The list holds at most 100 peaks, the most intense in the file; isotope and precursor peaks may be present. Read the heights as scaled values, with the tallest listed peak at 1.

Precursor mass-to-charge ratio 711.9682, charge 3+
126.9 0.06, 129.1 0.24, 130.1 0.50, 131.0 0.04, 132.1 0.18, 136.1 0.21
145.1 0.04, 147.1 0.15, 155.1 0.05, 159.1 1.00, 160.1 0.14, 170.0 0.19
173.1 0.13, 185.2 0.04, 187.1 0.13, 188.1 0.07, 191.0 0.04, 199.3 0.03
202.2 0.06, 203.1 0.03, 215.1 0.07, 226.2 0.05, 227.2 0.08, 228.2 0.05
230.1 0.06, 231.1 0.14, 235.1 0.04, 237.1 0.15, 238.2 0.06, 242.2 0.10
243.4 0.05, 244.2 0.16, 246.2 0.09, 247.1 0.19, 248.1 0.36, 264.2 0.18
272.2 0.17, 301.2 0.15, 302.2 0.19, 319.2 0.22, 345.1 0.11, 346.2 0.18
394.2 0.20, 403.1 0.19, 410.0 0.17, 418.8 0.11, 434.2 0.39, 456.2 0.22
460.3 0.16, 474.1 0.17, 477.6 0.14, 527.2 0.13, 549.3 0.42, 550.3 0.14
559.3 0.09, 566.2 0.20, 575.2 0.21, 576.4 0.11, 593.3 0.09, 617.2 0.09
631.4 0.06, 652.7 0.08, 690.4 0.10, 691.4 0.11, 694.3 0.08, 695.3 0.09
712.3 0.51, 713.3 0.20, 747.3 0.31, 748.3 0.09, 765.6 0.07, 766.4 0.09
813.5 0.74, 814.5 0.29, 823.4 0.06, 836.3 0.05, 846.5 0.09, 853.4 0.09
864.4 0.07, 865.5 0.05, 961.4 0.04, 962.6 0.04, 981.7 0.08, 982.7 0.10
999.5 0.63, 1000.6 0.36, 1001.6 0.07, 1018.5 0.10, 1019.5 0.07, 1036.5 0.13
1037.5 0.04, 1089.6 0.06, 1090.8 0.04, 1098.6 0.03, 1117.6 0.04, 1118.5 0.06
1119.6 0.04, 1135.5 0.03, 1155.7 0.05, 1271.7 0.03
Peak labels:
* 129.1 = y1-H2O
* 130.1 = y1-NH3
* 136.1 = imm(Y)
* 147.1 = y1
* 159.1 = imm(W)
* 230.1 = y2-H2O
* 231.1 = y2-NH3
* 248.1 = y2
* 264.2 = a2
* 301.2 = y3-H2O
* 302.2 = y3-NH3
* 319.2 = y3
* 345.1 = b3-H2O
* 346.2 = b3-NH3
* 434.2 = y4
* 460.3 = b4-H2O
* 549.3 = y5
* 550.3 = y5 13C
* 559.3 = b11-H2O(2+)
* 575.2 = b5-H2O
* 593.3 = b5
* 694.3 = y6-H2O
* 695.3 = y6-NH3
* 747.3 = b7-H2O
* 748.3 = b7-H2O 13C
* 813.5 = y7
* 814.5 = y7 13C
* 836.3 = a8
* 864.4 = b8
* 865.5 = b8 13C
* 961.4 = b9-H2O
* 999.5 = y8
* 1000.6 = y8 13C
* 1036.5 = b10
* 1037.5 = b10 13C
* 1098.6 = y9
* 1135.5 = b11
Matches: {"QYAN[+0.9840]DN[+0.9840]GVDGVWTYDDATK": "medium"}
Observed mass: 2132.883 Da

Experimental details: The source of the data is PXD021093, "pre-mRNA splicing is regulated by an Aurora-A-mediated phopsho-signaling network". Sample organism: Homo sapiens. Sample conditions: strain: U2OS; material: whole cell extract; treatment: paclitaxel (mitotic arrest); dose: 1 µg/ml; time: 18 h; extract: anti-GFP affinity purification, on-bead digest. The peptides come from proteins digested with trypsin. The instrument was Orbitrap Fusion. MS2 resolution: low (0.5 m/z tolerance).